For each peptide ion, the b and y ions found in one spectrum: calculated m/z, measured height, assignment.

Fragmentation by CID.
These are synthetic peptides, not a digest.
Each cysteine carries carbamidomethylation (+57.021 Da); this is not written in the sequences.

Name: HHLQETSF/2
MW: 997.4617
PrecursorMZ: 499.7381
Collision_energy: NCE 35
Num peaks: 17
166.086 336 y1
253.118 688 y2
275.125 169 b2
323.159 85 b5^2
354.166 159 y3
373.683 320 b6^2
388.209 146 b3
417.199 999 b7^2
431.209 1 y7^2
483.209 232 y4
516.268 342 b4
611.267 107 y5
645.310 485 b5
724.351 78 y6
746.358 725 b6
833.390 509 b7
861.410 3 y7

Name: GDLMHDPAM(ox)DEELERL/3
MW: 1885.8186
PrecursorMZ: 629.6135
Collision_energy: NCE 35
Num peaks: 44
209.126 3 y3^2
265.668 10 y4^2
277.623 2 b5^2
286.140 35 b3
288.203 171 y2
330.190 18 y5^2
335.137 2 b6^2
383.663 12 b7^2
394.711 15 y6^2
417.180 540 b4
417.246 540 y3
419.182 100 b8^2
452.225 85 y7^2
492.699 618 b9^2
525.742 392 y8^2
530.330 749 y4
550.213 306 b10^2
554.239 76 b5
561.261 31 y9^2
609.787 112 y10^2
614.734 999 b11^2
659.372 730 y5
667.301 23 y11^2
669.266 156 b6
679.255 772 b12^2
735.797 477 b13^2
735.830 477 y12^2
766.319 20 b7
788.415 173 y6
800.319 219 b14^2
801.350 207 y13^2
837.356 287 b8
857.892 124 y14^2
878.369 609 b15^2
903.442 473 y7
915.406 9 y15^2
984.391 153 b9
1050.477 33 y8
1099.418 55 b10
1121.514 1 y9
1228.461 28 b11
1333.594 2 y11
1357.504 9 b12
1601.693 1 y13

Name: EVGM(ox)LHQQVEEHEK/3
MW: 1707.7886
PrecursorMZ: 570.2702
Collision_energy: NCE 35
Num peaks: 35
207.111 8 y3^2
229.118 42 b2
271.632 13 y4^2
276.155 52 y2
286.140 3 b3
336.153 31 y5^2
342.163 3 b6^2
385.688 59 y6^2
406.192 223 b7^2
413.214 44 y3
433.175 7 b4
449.717 24 y7^2
470.221 20 b8^2
513.746 89 y8^2
519.755 15 b9^2
542.257 127 y4
546.259 6 b5
582.276 496 y9^2
584.277 3 b10^2
638.818 692 y10^2
648.798 7 b11^2
671.299 615 y5
683.318 6 b6
712.335 80 y11^2
717.328 14 b12^2
740.846 999 y12^2
770.368 245 y6
781.849 98 b13^2
790.380 17 y13^2
811.377 4 b7
898.427 26 y7
939.435 3 b8
1026.485 11 y8
1038.504 1 b9
1163.544 1 y9

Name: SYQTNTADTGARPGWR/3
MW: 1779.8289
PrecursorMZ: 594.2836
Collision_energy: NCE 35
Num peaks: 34
175.119 6 y1
181.103 1 y2^2
251.103 205 b2
258.140 5 y4^2
336.190 4 y5^2
361.198 13 y2
371.709 5 y6^2
379.161 67 b3
400.220 20 y7^2
418.220 8 y3
450.744 276 y8^2
480.209 76 b4
508.257 82 y9^2
515.273 47 y4
543.776 115 y10^2
594.252 2 b5
594.299 2 y11^2
633.789 15 b12^2
651.321 390 y12^2
671.374 7 y5
695.299 26 b6
701.845 740 y13^2
742.411 1 y6
765.874 999 y14^2
766.337 891 b7
799.432 3 y7
803.866 14 b15^2
847.406 9 y15^2
881.364 16 b8
900.480 8 y8
982.411 4 b9
1015.507 1 y9
1039.433 3 b10
1110.470 1 b11

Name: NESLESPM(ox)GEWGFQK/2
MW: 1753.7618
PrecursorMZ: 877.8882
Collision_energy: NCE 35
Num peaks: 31
275.171 15 y2
331.125 55 b3
422.240 34 y3
426.206 137 y7^2
444.209 36 b4
479.261 225 y4
548.250 29 y9^2
573.251 238 b5
591.766 38 y10^2
656.287 11 y11^2
660.284 164 b6
665.341 304 y5
712.829 53 y12^2
756.345 327 y13^2
757.336 70 b7
794.383 35 y6
820.867 46 y14^2
851.405 143 y7
904.372 42 b8
961.393 14 b9
998.440 31 y8
1090.436 141 b10
1095.493 751 y9
1182.525 999 y10
1276.515 152 b11
1311.567 325 y11
1333.536 37 b12
1424.651 88 y12
1480.605 54 b13
1511.683 73 y13
1608.663 70 b14

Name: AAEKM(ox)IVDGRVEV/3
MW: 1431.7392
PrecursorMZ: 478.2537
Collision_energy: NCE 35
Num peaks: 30
143.081 13 b2
247.129 5 y2
272.124 10 b3
274.131 6 b5^2
280.164 2 y5^2
330.673 174 b6^2
337.677 72 y6^2
346.197 9 y3
380.207 725 b7^2
387.211 66 y7^2
400.219 26 b4
437.721 165 b8^2
466.231 22 b9^2
502.298 9 y4
517.271 3 y9^2
544.282 25 b10^2
547.254 21 b5
559.320 142 y5
581.318 40 y10^2
593.816 57 b11^2
645.840 186 y11^2
658.337 568 b12^2
660.339 377 b6
674.347 999 y6
681.358 33 y12^2
759.407 50 b7
773.415 51 y7
874.434 3 b8
886.499 1 y8
1033.535 1 y9